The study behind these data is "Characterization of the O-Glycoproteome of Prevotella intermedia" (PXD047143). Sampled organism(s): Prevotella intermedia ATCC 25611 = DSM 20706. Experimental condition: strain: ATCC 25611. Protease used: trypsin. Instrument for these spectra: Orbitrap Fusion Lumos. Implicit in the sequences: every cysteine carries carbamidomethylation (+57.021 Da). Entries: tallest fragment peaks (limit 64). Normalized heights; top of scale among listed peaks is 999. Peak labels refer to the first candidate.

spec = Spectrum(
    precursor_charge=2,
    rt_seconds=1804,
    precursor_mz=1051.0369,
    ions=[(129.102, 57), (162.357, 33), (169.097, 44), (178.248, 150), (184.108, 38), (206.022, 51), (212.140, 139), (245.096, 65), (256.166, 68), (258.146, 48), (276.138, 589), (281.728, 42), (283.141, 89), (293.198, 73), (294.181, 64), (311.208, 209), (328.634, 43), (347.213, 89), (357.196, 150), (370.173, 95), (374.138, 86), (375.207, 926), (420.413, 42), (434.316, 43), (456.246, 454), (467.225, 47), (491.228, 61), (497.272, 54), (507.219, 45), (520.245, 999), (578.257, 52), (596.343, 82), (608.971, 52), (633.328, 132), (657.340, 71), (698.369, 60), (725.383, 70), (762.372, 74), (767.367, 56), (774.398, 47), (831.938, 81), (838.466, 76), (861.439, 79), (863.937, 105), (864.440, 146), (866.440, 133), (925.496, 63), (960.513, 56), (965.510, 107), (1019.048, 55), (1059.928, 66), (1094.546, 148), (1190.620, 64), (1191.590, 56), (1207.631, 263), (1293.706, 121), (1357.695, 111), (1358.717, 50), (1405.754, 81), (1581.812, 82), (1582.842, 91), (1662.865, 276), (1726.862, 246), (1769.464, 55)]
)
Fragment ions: y(4) at 520.245 | y(5) at 633.328 | y(6) at 762.372 | y(7) at 861.439 | y(8) at 960.513 | y(12) at 1357.695 | y(16) at 1726.862 | y(16)(2+) at 863.937 | b(2) at 276.138 | b(3) at 375.207 | b(6) at 657.340 | y(1)-H2O at 129.102 | y(2)-H2O at 258.146 | y(4)-CH4SO at 456.246 | y(6)-CH4SO at 698.369 | y(12)-CH4SO at 1293.706 | y(16)-CH4SO at 1662.865 | y(16)-CH4SO(2+) at 831.938 | b(2)-CH4SO at 212.140 | b(3)-CH4SO at 311.208 | b(3)-H2O at 357.196 | a(3) at 347.213 | internal PA at 169.097 | internal PM(ox) at 245.096 | internal PAN at 283.141 | internal PANS at 370.173 | internal PM(ox)E at 374.138 | internal PANSP at 467.225 | internal PTAQV at 497.272 | internal PTAQVV at 596.343 | y(16)(2+)+i at 864.440
Best match: M(ox)KVPANSPTAQVVEIPM(ox)EK (confidence 99%)
Chemical formula: C90H153N23O30S2 | Theoretical neutral mass: 2100.0595 Da | Precursor error: -0.1 ppm | Intensity explained: 70% | Bonds covered: 9 of 18 | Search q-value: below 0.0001